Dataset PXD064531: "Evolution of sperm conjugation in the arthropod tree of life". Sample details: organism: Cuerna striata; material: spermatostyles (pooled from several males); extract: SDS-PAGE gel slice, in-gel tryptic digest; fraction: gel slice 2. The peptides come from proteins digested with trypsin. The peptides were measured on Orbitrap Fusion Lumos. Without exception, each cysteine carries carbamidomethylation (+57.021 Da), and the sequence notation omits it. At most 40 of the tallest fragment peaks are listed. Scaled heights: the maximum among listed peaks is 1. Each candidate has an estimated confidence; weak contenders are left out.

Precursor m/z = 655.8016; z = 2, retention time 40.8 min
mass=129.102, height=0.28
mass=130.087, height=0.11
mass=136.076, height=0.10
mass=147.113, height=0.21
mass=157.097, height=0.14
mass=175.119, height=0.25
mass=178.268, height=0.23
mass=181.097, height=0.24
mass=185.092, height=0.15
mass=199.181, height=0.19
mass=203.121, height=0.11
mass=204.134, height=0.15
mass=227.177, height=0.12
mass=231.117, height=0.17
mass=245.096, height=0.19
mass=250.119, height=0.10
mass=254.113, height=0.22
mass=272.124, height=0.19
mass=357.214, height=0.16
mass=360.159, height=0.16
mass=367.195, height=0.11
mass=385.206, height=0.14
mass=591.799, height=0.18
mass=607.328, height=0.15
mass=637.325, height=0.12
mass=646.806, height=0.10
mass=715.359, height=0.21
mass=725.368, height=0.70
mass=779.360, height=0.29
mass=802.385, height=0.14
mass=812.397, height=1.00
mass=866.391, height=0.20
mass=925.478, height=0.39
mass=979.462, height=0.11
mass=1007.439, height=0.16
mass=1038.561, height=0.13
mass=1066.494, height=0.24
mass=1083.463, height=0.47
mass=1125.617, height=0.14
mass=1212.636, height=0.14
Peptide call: M(+15.99)PSLSPTM(+15.99)TEGK
Confidence in the match: 99%
PTMs: oxidation on M1 and oxidation on M8; Chemical formula: C53H91N13O21S2; Monoisotopic mass: 1309.5894 Da; Precursor error: -0.6 ppm; Backbone bonds with an ion: 5 of 11; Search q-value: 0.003; Measured neutral mass: 1309.589 Da; Residues whose order the peaks leave open: M1-P2, S3-L4, P6-E10
Fragment ions:
147.113,y1
204.134,y2
779.360,y7
866.391,y8
245.096,b2
129.102,y1-H2O
130.087,y1-NH3
715.359,y7-CH4SO
181.097,b2-CH4SO